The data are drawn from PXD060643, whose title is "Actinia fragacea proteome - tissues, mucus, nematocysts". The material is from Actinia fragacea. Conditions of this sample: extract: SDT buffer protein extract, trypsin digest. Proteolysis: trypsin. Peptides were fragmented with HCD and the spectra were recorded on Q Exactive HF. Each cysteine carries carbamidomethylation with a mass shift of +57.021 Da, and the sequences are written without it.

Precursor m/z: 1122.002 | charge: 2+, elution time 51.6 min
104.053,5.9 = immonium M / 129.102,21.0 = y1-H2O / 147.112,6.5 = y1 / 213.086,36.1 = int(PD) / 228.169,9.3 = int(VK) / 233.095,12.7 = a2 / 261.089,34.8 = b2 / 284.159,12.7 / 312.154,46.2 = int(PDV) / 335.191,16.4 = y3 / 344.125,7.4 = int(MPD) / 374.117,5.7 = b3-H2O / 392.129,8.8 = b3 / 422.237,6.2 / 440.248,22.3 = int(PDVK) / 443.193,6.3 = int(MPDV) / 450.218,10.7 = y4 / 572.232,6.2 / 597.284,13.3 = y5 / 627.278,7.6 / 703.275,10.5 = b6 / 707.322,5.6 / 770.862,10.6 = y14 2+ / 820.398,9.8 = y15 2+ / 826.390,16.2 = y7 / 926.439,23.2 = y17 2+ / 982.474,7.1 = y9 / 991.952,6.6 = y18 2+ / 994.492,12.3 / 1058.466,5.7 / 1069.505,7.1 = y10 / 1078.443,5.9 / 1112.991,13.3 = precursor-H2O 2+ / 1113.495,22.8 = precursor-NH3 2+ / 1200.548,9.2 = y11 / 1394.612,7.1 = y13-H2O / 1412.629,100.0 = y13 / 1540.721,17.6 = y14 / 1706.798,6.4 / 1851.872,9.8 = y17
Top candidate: EMMPDVKPDMSGVTQFDSTK [almost certain]
Explained intensity: 89% | Bonds covered: 13 of 19 | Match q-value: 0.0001 | Protein match: Microtubule-associated protein futsch-like (LOC116298974, A0A6P8ICI1) | Protein positions: 116-135 | Observed mass: 2241.989 Da | Specificity: one end was not made by the enzyme | Order taken from the database: E1-M2, P4-D5, P8-D9, G12-V13, T14-Q15, S18-T19